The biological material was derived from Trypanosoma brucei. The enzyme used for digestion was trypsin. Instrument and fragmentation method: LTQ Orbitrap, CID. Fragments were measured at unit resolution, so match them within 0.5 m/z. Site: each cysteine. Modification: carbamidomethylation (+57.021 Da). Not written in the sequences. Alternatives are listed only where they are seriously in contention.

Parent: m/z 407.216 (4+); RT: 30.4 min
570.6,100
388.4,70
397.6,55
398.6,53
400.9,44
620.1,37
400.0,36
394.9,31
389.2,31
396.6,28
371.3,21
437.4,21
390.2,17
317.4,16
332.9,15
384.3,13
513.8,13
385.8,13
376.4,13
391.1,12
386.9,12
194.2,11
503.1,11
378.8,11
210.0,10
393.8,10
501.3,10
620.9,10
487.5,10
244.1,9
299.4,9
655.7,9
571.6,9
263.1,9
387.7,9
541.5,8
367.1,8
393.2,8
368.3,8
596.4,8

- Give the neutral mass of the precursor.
  1624.835 Da, obtained as 4 × (m/z − 1.00728).

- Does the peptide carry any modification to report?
  Yes, it has oxidation on M5.

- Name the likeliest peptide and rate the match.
  * VHNVM(ox)DKDAIVAAAR (very likely)

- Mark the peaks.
  b10^2	570.6
y4	388.4
b11^2	620.1
b9^2	513.8
y8^2	393.8
y5	487.5
b12^2	655.7
y11^3	393.2